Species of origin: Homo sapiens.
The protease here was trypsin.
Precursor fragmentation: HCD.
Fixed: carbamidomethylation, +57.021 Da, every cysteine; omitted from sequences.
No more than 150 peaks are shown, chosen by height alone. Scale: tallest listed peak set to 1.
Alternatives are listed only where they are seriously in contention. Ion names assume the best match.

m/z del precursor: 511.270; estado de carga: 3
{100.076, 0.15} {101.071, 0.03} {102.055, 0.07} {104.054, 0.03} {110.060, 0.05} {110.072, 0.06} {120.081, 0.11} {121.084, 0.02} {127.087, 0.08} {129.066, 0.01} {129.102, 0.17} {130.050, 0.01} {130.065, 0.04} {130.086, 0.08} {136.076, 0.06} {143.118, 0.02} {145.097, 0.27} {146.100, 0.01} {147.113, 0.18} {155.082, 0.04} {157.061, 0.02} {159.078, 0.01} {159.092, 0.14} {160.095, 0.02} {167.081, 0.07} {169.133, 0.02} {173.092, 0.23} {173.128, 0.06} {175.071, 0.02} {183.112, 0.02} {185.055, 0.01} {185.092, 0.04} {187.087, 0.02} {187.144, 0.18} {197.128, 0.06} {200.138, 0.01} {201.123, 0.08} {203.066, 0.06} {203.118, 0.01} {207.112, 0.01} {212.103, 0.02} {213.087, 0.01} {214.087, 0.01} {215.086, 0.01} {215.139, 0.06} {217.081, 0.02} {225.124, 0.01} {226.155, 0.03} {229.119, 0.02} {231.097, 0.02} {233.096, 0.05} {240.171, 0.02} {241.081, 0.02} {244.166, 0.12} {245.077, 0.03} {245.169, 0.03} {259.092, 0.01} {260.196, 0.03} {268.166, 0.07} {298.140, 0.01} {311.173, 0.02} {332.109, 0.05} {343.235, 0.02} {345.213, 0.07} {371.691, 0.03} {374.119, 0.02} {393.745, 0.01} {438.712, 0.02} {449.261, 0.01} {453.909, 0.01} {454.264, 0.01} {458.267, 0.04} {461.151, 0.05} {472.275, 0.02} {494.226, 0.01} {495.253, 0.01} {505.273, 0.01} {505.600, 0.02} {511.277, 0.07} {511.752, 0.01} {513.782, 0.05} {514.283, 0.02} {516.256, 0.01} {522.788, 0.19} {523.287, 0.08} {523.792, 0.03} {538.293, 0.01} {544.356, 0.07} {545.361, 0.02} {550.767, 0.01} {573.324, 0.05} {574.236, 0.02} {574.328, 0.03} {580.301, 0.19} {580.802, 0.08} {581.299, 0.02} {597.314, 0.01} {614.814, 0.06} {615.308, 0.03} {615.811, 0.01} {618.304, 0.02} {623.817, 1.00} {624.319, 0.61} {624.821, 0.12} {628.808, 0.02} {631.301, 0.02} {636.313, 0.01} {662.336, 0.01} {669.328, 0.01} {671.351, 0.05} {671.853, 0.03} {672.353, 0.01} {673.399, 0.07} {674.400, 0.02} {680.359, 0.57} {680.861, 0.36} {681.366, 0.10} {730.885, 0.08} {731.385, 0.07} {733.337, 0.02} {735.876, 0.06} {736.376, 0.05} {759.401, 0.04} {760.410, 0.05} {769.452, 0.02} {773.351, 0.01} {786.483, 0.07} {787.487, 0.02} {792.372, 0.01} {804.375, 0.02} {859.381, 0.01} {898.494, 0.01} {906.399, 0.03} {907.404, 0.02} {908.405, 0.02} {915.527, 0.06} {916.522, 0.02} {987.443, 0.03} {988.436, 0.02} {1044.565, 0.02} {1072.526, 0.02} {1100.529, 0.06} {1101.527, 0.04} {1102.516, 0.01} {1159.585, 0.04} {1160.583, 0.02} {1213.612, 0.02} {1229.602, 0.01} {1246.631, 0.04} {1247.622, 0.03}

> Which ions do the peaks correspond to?
y1 +K at 147.113, y2 +L at 260.196, y4 +RQ at 544.356, y5 +E at 673.399, y6 +I at 786.483, y6++ at 393.745, y7 +E at 915.527, y7++ at 458.267, y8 +E at 1044.565, y8++ at 522.788, y9 +D at 1159.585, y9++ at 580.301, y10 +S at 1246.631, y10++ at 623.817, y11++ +I at 680.359, y11+++ at 453.909, y12++ +T at 730.885, b2 +AT at 173.092, y1-H2O at 129.102, y1-NH3 at 130.086, y6-NH3 at 769.452, y7-NH3 at 898.494, y7-H2O++ at 449.261, y8-H2O++ at 513.782, y10-NH3 at 1229.602, y10-H2O++ at 614.814, y11-H2O++ at 671.351, b2-H2O at 155.082, b3-H2O at 268.166, a2 at 145.097, IS-CO internal at 173.128, SD-CO internal at 175.071, IS-H2O internal at 183.112, SD-H2O internal at 185.055, TI-CO internal at 187.144, TI-H2O internal at 197.128, IS internal at 201.123, SD internal at 203.066, TI internal at 215.139, DE-CO internal at 217.081, EE-CO internal at 231.097, EE-H2O internal at 241.081, DE internal at 245.077, EE internal at 259.092, SDE internal at 332.109, DEE internal at 374.119, SDEE internal at 461.151, Imm-Q at 101.071, Imm-E at 102.055, a2 iso1 at 146.100, y8-H2O++ iso1 at 514.283, y8++ iso1 at 523.287, y8++ iso2 at 523.792, y4 iso1 at 545.361, y9++ iso1 at 580.802, y9++ iso2 at 581.299, y10++ iso1 at 624.319, y10++ iso2 at 624.821, y11-H2O++ iso1 at 671.853, y11-H2O++ iso2 at 672.353, y5 iso1 at 674.400, y11++ iso1 at 680.861, y11++ iso2 at 681.366, y12++ iso1 at 731.385, y6 iso1 at 787.487, y7 iso1 at 916.522, y9 iso1 at 1160.583

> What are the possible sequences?
ATISDEEIERQLK (confidence 99%)